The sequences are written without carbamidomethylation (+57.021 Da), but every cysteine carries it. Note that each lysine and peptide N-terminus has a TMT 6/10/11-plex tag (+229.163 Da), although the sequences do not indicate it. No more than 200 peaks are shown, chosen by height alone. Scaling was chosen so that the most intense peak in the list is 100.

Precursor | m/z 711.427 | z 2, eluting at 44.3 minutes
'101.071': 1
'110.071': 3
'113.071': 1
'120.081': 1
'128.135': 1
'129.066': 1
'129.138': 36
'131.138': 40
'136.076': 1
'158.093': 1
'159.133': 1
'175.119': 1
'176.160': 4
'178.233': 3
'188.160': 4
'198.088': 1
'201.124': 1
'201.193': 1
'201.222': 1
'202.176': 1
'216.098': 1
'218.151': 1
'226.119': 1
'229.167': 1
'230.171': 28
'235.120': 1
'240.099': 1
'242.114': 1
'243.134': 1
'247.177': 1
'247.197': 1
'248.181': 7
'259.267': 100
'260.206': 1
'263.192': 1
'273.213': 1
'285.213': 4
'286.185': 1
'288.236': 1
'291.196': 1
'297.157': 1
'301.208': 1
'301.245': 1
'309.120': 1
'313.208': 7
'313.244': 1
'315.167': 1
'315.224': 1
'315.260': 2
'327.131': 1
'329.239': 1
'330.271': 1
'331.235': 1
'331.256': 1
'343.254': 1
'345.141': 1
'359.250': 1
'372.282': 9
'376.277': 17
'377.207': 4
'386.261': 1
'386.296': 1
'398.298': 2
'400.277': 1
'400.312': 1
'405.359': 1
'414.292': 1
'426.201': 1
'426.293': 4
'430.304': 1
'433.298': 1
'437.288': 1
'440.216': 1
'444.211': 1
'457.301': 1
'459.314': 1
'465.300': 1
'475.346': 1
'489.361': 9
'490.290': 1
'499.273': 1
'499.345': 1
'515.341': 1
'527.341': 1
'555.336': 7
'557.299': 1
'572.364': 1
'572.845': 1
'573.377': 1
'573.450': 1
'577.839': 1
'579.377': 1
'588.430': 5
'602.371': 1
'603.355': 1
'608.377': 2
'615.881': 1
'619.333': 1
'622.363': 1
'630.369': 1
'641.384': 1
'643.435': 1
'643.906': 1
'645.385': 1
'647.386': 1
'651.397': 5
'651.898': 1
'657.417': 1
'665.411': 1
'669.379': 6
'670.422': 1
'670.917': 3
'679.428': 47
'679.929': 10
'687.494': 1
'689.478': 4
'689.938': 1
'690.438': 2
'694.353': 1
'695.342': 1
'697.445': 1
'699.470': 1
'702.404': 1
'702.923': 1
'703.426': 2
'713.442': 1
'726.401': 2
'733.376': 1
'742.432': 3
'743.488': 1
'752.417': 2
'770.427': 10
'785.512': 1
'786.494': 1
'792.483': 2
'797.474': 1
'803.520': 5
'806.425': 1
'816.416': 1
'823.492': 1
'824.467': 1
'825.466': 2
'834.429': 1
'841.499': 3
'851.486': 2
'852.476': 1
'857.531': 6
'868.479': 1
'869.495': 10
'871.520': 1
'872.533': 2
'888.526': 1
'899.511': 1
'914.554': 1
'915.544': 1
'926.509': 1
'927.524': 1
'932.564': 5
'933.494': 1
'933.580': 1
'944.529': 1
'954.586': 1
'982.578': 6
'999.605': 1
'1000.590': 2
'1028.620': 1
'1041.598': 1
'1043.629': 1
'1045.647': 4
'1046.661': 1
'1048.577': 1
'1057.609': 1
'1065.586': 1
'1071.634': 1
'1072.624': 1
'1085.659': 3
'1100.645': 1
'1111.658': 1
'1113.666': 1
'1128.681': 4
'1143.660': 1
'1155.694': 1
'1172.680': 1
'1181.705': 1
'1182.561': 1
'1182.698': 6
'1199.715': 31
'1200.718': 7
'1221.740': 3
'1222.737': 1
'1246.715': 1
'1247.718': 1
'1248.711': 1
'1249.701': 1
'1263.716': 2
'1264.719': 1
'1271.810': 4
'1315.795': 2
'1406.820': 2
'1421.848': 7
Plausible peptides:
#1 M[Oxidation]IENTVIK - 0.90
Mods: oxidation on M1
Bonds covered: 7 of 7
From protein: Teichoic acid poly(glycerol phosphate) polymerase (tagF, P13485)
Position in protein: 26-33
Measured neutral mass: 1420.839 Da
Peptide ends: one end was not made by the enzyme
Order taken from the database: none
Ion assignments:
* 679.428 = precursor-CH4SO++
* 131.138 = reporter
* 129.138 = reporter
* 230.171 = tag ion
* 376.277 = y(1)
* 770.427 = b(5)-CH4SO
* 679.929 = precursor-CH4SO++ isotope
* 869.495 = b(6)-CH4SO
* 489.361 = y(2)
* 1421.848 = precursor
* 555.336 = b(3)-CH4SO
* 982.578 = b(7)-CH4SO
* 669.379 = b(4)-CH4SO
* 803.520 = y(5)
* 932.564 = y(6)
* 588.430 = y(3)
* 1045.647 = y(7)
* 689.478 = y(4)
* 426.293 = b(2)-CH4SO
* 377.207 = b(1)
* 834.429 = b(5)
* 933.494 = b(6)
* 733.376 = b(4)
* 914.554 = y(6)-H2O
* 786.494 = y(5)-NH3
* 1028.620 = y(7)-NH3
* 490.290 = b(2)
* 128.135 = reporter
* 359.250 = y(1)-NH3
* 619.333 = b(3)
* 785.512 = y(5)-H2O
* 816.416 = b(5)-H2O
* 806.425 = a(5)
* 915.544 = y(6)-NH3

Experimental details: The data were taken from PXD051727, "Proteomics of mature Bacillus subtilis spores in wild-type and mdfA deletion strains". Origin (species): Bacillus subtilis PY79. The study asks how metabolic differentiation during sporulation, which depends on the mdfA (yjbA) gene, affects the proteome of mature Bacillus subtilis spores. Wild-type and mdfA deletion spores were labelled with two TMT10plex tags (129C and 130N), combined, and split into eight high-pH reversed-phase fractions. Recorded for this sample: strain: PY79; material: mature spores; extract: high pH reversed-phase peptide fraction; fraction: 4. Digestion of the proteins employed trypsin. Measurements were performed with Orbitrap Fusion as the instrument.